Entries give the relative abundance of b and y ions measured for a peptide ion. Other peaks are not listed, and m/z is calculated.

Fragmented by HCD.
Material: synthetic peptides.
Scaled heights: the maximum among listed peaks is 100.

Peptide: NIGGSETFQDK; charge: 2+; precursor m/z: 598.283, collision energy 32
147.113	1	y1
228.134	20	b2
262.140	4	y2
285.156	2	b3
390.198	7	y3
537.267	8	y4
541.262	1	y10^2+
638.314	8	y5
767.357	4	y6
854.389	4	y7
911.411	11	y8
968.432	100	y9

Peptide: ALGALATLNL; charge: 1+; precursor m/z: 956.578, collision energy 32
185.128	14	b2
242.150	60	b3
246.145	21	y2
313.187	100	b4
359.229	4	y3
426.271	41	b5
460.277	3	y4
497.308	17	b6
531.314	1	y5
598.356	17	b7
711.440	3	b8
825.483	1	b9

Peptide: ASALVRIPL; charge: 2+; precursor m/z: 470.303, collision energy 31
132.102	2	y1
159.076	26	b2
229.155	55	y2
230.114	7	b3
342.239	4	y3
343.198	4	b4
355.750	7	y6^2+
498.340	31	y4
597.408	100	y5
710.492	69	y6
781.529	64	y7
868.561	12	y8

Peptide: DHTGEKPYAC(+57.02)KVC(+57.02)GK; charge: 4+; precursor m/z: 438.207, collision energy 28
147.113	4	y1
204.134	9	y2
232.120	6	y4^2+
253.093	65	b2
296.168	2	y5^2+
334.654	2	b6^2+
354.141	13	b3
361.509	77	y9^3+
364.165	31	y3
376.183	7	y6^2+
383.180	4	b7^2+
404.207	3	y10^3+
411.162	6	b4
411.702	17	y7^2+
462.887	3	b12^3+
463.233	28	y4
464.712	3	b8^2+
466.229	17	y12^3+
493.233	33	y8^2+
499.911	65	y13^3+
535.238	11	b14^3+
540.205	29	b5
541.760	100	y9^2+
545.597	3	y14^3+
580.245	6	b10^2+
591.328	9	y5
605.807	5	y10^2+
644.293	4	b11^2+
668.300	9	b6
670.328	2	y11^2+
698.839	5	y12^2+
751.359	9	y6
822.396	11	y7
985.459	4	y8
1082.512	2	y9

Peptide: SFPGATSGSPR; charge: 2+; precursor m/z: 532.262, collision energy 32
175.119	1	y1
235.108	4	b2
272.172	1	y2
359.204	2	y3
415.212	100	y9^2+
416.225	7	y4
488.746	1	y10^2+
503.257	15	y5
604.305	19	y6
675.342	13	y7
732.363	39	y8
829.416	37	y9

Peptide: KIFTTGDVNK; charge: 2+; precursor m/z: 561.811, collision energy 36
147.113	14	y1
242.186	14	b2
261.156	40	y2
360.224	26	y3
389.255	7	b3
475.251	5	y4
490.302	4	b4
532.273	18	y5
591.350	2	b5
633.320	28	y6
734.368	37	y7
763.398	16	b7
862.467	5	b8
881.436	100	y8
976.510	5	b9
994.520	26	y9